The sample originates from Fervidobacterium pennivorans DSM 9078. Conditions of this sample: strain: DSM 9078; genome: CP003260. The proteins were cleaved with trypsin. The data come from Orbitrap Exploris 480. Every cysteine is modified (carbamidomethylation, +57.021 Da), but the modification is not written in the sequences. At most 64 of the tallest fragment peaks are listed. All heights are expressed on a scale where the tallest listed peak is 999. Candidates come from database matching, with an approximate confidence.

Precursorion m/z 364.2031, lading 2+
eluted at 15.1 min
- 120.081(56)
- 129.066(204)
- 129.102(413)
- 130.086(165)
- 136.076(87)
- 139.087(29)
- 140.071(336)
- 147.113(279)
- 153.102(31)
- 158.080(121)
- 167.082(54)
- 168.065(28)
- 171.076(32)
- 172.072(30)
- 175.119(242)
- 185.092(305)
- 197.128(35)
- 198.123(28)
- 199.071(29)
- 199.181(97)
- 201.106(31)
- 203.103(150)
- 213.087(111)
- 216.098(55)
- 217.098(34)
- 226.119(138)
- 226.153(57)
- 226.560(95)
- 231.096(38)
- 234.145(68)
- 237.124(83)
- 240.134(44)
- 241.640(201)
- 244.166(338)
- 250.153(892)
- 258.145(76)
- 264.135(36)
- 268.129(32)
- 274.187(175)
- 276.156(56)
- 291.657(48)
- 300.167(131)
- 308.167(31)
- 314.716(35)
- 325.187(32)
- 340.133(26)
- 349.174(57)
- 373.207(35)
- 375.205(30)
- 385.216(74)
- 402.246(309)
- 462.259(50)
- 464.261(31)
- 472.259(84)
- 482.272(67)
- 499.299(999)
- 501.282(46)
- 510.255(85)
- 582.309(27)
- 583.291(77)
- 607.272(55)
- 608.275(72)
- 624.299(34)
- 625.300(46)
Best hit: (pyro)-QGGIIEK - fairly confident
PTMs: cyclisation to pyroglutamate on the N-terminus | Chemical formula: C32H54N8O11 | Calculated monoisotopic mass: 726.3912 Da | Mass error: +0.6 ppm | Bonds covered: 2 of 6 | Protein match: Large ribosomal subunit protein uL24 (rplX, H9UD86) | Location: 55-61 | Organism: Fervidobacterium pennivorans | Measured neutral mass: 726.392 Da
Peak identities:
y1: 147.113
y2: 276.156
y1-H2O: 129.102
y1-NH3: 130.086
y2-H2O: 258.145